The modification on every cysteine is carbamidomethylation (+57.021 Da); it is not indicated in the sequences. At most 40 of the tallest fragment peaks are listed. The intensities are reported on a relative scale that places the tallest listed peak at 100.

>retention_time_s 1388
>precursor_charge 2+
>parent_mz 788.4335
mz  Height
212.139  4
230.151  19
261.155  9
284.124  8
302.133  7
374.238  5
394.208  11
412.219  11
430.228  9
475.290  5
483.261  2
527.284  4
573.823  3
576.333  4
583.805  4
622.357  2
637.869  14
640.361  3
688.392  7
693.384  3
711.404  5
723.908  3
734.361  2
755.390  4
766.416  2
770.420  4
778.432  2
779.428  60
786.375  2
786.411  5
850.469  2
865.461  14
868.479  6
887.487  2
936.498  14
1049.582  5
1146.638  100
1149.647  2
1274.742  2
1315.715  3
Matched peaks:
y3 +GGK: 261.16
y4 +I: 374.24
y5 +T: 475.29
y6 +T: 576.33
y8 +TT: 778.43
y9 +S: 865.46
y10 +A: 936.50
y11 +L: 1049.58
y12 +P: 1146.64
y12++: 573.82
y13 +K: 1274.74
y13++: 637.87
y14++ +T: 688.39
y15++ +A: 723.91
b3 +EAT: 302.13
b4 +K: 430.23
b5 +P: 527.28
b6 +L: 640.36
b7 +A: 711.40
b13: 1315.72
b3-H2O: 284.12
b4-H2O: 412.22
b6-H2O: 622.36
b7-H2O: 693.38
precursor-H2O++: 779.43
TK-H2O internal: 212.14
TK internal: 230.15
Best hit: EATKPLASTTTTIGGK (0.99)
Calculated monoisotopic mass: 1574.8516 Da | Mass error: +0.6 ppm | Explained intensity: 87% | Backbone bonds with an ion: 12 of 15 | Measured neutral mass: 1574.852 Da | Order not fixed by the main ion series: G14-K16

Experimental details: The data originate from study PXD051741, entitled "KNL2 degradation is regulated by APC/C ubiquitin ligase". The sample was taken from Arabidopsis thaliana. The sample: extract: IgG bead affinity purification, in-gel tryptic digest. The digestion used trypsin. The experiment used maXis as its mass spectrometer.